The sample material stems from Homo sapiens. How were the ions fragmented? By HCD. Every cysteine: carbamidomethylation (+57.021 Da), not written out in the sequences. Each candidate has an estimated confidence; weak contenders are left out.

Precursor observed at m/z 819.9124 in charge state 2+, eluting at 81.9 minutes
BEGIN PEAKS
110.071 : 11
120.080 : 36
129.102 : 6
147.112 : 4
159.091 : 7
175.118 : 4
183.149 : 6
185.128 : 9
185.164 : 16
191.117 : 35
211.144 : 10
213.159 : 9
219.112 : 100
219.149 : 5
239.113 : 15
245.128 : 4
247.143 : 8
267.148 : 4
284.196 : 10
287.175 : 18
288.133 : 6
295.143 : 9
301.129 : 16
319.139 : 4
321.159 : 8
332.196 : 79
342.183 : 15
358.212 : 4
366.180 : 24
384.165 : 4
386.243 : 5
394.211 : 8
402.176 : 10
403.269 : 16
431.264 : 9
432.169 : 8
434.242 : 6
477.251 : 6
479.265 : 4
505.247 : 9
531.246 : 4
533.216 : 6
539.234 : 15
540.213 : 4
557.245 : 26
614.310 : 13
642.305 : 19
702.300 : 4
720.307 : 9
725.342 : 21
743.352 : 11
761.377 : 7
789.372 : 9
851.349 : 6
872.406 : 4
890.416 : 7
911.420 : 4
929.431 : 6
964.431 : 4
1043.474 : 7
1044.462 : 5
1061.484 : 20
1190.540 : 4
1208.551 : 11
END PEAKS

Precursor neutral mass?
Taking the proton mass 1.00728 off the m/z and then multiplying by 2 gives 1637.810 Da.

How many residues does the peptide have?
Residues: 13.

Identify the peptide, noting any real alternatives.
#1 FALVFPLMYHTWN, probability 99%

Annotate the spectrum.
110.07,Imm-H
120.08,Imm-F
159.09,Imm-W
183.15,PL-CO internal
185.13,AL internal
185.16,LV-CO internal
191.12,a2
211.14,PL internal
213.16,LV internal
219.11,b2
219.15,VF-CO internal
239.11,HT internal
245.13,FP internal
247.14,VF internal
284.20,ALV internal
288.13,TW internal
301.13,y2-H2O
319.14,y2
332.20,b3
342.18,PLM internal
358.21,FPL internal
402.18,y3-H2O
403.27,a4
431.26,b4
432.17,MYH internal
505.25,PLMY internal
531.25,y8^2+
533.22,MYHT internal
539.23,y4-H2O
540.21,y4-NH3
557.25,y4
642.31,PLMYH internal
702.30,y5-H2O
720.31,y5
743.35,PLMYHT internal
851.35,y6
964.43,y7
1043.47,y8-H2O
1044.46,y8-NH3
1061.48,y8
1190.54,y9-H2O
1208.55,y9

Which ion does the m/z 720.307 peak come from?
For m/z 720.307, the assignment is y5: the last 5 residues (YHTWN), charge 1+.

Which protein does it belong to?
Succinate dehydrogenase cytochrome b560 subunit, mitochondrial (SDHC, Q99643), residues 118 to 130.

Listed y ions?
y2, y4, y5, y6, y7, y8 and y9.

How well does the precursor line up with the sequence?
By calculation the m/z is 819.9105, which means an error of +2.3 ppm.